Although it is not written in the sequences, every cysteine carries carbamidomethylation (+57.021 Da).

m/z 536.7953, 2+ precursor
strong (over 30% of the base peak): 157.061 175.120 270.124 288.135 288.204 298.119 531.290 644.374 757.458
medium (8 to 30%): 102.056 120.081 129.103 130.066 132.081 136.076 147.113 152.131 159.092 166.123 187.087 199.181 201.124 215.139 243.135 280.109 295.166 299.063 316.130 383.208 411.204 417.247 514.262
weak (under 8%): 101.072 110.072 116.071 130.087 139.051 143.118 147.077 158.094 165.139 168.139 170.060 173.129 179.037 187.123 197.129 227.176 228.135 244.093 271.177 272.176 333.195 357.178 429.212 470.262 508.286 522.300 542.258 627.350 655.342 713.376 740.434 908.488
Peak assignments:
- 175.120: y1
- 288.204: y2
- 417.247: y3
- 531.290: y4
- 644.374: y5
- 757.458: y6
- 316.130: b2
- 429.212: b3
- 158.094: y1-NH3
- 271.177: y2-NH3
- 514.262: y4-NH3
- 627.350: y5-NH3
- 740.434: y6-NH3
- 298.119: b2-H2O
- 411.204: b3-H2O
- 102.056: a1
- 288.135: a2
- 199.181: int. LL-CO
- 215.139: int. EI-CO
- 227.176: int. LL
- 228.135: int. LN
- 243.135: int. EI
- 244.093: int. NE
- 357.178: int. LNE
- 470.262: int. LLNE
- 159.092: imm. W
Plausible peptides:
#1 EWLLNEIR | firm
Modified residues: none
Monoisotopic mass: 1071.5713 Da
Precursor mass error: +4.4 ppm
Explained intensity: 61%
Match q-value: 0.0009
Precursor neutral mass: 1071.576 Da
Peptide ends: one end was not made by the enzyme

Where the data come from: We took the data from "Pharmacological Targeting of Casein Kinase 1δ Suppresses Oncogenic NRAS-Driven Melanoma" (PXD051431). Sample source (organism): Homo sapiens. Recorded for this sample: strain: SK-MEL-103; material: cells; treatment: bait: FLAG-S-NRAS Q61R; extract: tandem affinity purification (anti-FLAG then S-protein). The protease here was trypsin. The measurements used Q Exactive as the mass spectrometer and HCD for fragmentation.